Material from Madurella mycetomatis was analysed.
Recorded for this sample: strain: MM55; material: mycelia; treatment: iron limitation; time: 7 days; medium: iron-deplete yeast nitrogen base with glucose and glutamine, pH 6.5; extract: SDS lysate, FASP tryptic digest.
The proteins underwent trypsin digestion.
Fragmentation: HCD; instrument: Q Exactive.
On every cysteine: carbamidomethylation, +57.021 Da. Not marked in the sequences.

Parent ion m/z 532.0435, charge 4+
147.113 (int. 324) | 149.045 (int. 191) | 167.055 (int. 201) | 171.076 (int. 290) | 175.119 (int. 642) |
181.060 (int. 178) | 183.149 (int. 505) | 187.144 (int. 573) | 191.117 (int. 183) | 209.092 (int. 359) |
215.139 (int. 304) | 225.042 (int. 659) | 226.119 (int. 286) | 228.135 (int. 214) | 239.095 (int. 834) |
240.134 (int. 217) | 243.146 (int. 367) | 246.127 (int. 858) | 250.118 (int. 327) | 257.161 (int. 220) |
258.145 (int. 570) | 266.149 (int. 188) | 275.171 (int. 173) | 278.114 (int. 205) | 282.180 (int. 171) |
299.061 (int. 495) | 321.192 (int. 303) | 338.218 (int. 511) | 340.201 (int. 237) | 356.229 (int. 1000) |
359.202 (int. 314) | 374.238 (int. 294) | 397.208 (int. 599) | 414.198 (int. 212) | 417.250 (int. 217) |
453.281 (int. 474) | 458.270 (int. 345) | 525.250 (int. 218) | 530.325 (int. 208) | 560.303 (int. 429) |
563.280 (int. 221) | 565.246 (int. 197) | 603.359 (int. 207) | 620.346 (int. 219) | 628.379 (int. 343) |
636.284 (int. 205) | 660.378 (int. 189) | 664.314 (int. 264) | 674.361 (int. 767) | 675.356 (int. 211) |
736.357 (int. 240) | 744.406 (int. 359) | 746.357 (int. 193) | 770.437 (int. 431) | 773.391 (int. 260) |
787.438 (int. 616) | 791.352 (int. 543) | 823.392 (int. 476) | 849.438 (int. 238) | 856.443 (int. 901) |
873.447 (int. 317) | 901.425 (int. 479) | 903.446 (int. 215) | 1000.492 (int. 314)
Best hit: NKLPPAAGGQHGQVPIADVQK
Match confidence: 0.90
Modifications: none; Molecular formula: C93H153N29O28; Error: +0.4 ppm; Matched intensity: 29%; Bond coverage: 8 of 20; Observed mass: 2124.145 Da; Order not fixed by the main ion series: N1-K2, P5-V14, P15-I16, A17-D18
Marked peaks:
147.113 (int. 324) [y(1)] | 149.045 (int. 191) [none] | 167.055 (int. 201) [none] | 171.076 (int. 290) [none] | 175.119 (int. 642) [none] |
181.060 (int. 178) [none] | 183.149 (int. 505) [none] | 187.144 (int. 573) [none] | 191.117 (int. 183) [none] | 209.092 (int. 359) [none] |
215.139 (int. 304) [none] | 225.042 (int. 659) [none] | 226.119 (int. 286) [b(2)-17] | 228.135 (int. 214) [none] | 239.095 (int. 834) [none] |
240.134 (int. 217) [internal-PAA] | 243.146 (int. 367) [b(2)] | 246.127 (int. 858) [none] | 250.118 (int. 327) [none] | 257.161 (int. 220) [y(2)-18] |
258.145 (int. 570) [y(2)-17] | 266.149 (int. 188) [internal-PPA] | 275.171 (int. 173) [y(2)] | 278.114 (int. 205) [none] | 282.180 (int. 171) [internal-PIA] |
299.061 (int. 495) [none] | 321.192 (int. 303) [none] | 338.218 (int. 511) [b(3)-18] | 340.201 (int. 237) [none] | 356.229 (int. 1000) [b(3)] |
359.202 (int. 314) [none] | 374.238 (int. 294) [y(3)] | 397.208 (int. 599) [internal-PIAD] | 414.198 (int. 212) [internal-ADVQ] | 417.250 (int. 217) [none] |
453.281 (int. 474) [b(4)] | 458.270 (int. 345) [none] | 525.250 (int. 218) [none] | 530.325 (int. 208) [none] | 560.303 (int. 429) [y(5)] |
563.280 (int. 221) [none] | 565.246 (int. 197) [none] | 603.359 (int. 207) [b(6)-18] | 620.346 (int. 219) [none] | 628.379 (int. 343) [none] |
636.284 (int. 205) [none] | 660.378 (int. 189) [none] | 664.314 (int. 264) [none] | 674.361 (int. 767) [none] | 675.356 (int. 211) [none] |
736.357 (int. 240) [none] | 744.406 (int. 359) [none] | 746.357 (int. 193) [none] | 770.437 (int. 431) [y(7)] | 773.391 (int. 260) [none] |
787.438 (int. 616) [none] | 791.352 (int. 543) [none] | 823.392 (int. 476) [none] | 849.438 (int. 238) [none] | 856.443 (int. 901) [none] |
873.447 (int. 317) [none] | 901.425 (int. 479) [none] | 903.446 (int. 215) [none] | 1000.492 (int. 314) [none]